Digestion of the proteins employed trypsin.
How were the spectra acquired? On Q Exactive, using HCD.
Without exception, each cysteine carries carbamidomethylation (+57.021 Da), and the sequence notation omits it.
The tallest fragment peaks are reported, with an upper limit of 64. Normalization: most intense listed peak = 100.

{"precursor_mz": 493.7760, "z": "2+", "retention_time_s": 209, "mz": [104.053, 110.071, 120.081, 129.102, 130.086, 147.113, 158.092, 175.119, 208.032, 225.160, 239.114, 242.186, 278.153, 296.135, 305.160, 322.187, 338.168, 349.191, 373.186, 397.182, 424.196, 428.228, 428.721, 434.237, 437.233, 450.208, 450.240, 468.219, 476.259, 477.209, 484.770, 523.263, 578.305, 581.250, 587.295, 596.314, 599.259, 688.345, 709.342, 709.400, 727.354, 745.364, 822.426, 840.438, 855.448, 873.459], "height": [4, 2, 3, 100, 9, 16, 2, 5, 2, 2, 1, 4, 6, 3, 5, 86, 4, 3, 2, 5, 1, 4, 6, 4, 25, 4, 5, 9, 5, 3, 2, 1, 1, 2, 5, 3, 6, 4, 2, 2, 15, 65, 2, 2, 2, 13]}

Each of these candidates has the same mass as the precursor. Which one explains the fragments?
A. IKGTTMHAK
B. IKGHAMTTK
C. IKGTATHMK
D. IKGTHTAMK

Best fit: D

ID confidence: high, 99%
Labelled peaks:
y1	147.11
y2	278.15
y3	349.19
y4	450.24
y5	587.30
y6	688.35
y7	745.36
y7²⁺	373.19
y8	873.46
y8²⁺	437.23
b2	242.19
b7	709.40
b8	840.44
y1-H2O	129.10
y1-NH3	130.09
y7-H2O	727.35
y8-H2O	855.45
y8-H2O²⁺	428.23
y8-NH3²⁺	428.72
b2-NH3	225.16
b8-H2O	822.43
p-H2O²⁺	484.77
int. TH	239.11
int. GTH	296.14
int. GTHT	397.18
immonium M	104.05
immonium H	110.07